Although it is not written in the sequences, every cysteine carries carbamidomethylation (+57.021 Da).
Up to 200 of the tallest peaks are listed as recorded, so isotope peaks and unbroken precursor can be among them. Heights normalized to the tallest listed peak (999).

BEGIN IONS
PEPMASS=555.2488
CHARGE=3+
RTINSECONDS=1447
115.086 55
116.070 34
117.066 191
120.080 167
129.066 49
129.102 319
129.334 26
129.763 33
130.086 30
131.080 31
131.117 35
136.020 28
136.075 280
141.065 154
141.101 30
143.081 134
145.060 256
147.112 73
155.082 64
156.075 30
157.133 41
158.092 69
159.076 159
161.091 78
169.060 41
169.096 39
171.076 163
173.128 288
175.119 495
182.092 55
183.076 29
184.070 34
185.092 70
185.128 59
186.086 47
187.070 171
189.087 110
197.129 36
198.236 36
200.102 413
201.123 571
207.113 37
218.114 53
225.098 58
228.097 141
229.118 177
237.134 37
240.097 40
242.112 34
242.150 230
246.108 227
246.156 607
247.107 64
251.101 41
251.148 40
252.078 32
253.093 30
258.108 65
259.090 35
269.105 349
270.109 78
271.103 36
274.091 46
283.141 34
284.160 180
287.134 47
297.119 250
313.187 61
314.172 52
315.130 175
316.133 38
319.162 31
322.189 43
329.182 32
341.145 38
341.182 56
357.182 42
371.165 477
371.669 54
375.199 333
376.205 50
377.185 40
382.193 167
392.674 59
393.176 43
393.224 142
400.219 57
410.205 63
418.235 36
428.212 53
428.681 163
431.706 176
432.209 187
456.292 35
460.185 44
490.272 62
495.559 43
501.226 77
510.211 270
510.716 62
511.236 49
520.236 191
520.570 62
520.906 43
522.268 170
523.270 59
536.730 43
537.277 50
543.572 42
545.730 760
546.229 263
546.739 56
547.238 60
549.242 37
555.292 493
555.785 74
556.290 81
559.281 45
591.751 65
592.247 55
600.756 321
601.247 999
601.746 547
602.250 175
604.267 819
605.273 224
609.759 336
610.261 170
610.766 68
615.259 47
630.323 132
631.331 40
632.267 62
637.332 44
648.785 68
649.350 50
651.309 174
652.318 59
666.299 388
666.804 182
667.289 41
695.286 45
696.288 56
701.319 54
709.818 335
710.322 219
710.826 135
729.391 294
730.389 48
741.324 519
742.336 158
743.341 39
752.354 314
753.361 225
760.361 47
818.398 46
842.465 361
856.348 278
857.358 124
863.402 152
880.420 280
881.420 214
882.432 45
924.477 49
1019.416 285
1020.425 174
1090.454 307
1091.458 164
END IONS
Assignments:
175.12  y1
246.16  y2
375.20  y3
604.27  y6
741.32  y7
371.17  y7^2
856.35  y8
428.68  y8^2
1019.42  y9
510.21  y9^2
1090.45  y10
545.73  y10^2
609.76  y11^2
666.30  y12^2
709.82  y13^2
145.06  b2
246.11  b3
158.09  y1-NH3
536.73  y10-H2O^2
600.76  y11-H2O^2
601.25  y11-NH3^2
228.10  b3-H2O
315.13  b4-H2O
428.21  b5-H2O
117.07  a2
218.11  a3
549.24  parent-H2O^3
131.08  int(GT-CO)
141.07  int(GT-H2O)
159.08  int(GT)
161.09  int(TS-CO)
171.08  int(TS-H2O)
173.13  int(SL-CO)
189.09  int(TS)
200.10  int(QA)
201.12  int(SL)
225.10  int(DH-CO)
242.15  int(LQ)
253.09  int(DH)
313.19  int(LQA)
329.18  int(SLQ)
400.22  int(SLQA)
136.08  imm(Y)
316.13  b4-H2O M+1
371.67  y7^2 M+1
376.21  y3 M+1
510.72  y9^2 M+1
546.23  y10^2 M+1
601.75  y11-NH3^2 M+1
602.25  y11-NH3^2 M+2
605.27  y6 M+1
610.26  y11^2 M+1
610.77  y11^2 M+2
666.80  y12^2 M+1
710.32  y13^2 M+1
710.83  y13^2 M+2
857.36  y8 M+1
1020.43  y9 M+1
1091.46  y10 M+1
Interpretation: SGTSLQAYDHGGDEAR
Conf.: almost certain, 99%
Modified residues: none
Molecular formula: C67H102N22O28
Error: +0.7 ppm
Intensity explained: 60%
Backbone bonds with an ion: 12 of 15
Source protein: Coatomer subunit gamma (TGGT1_273370, S7V3E5)
Location: 710-725
Species: Toxoplasma gondii
Precursor neutral mass: 1662.725 Da
Residues whose order the peaks leave open: S1-G2, G11-D13

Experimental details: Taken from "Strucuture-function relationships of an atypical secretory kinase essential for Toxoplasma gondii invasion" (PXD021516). Taxonomy: Toxoplasma gondii GT1. Toxoplasma gondii tachyzoites with the rhoptry kinase RON13 knocked down were compared with parental parasites. RON4 was immunoprecipitated and analysed by mass spectrometry to study the RON complex. The study aims to show how RON13 affects phosphorylation and invasion. Digestion: trypsin. Note that the instrument was Q Exactive Plus.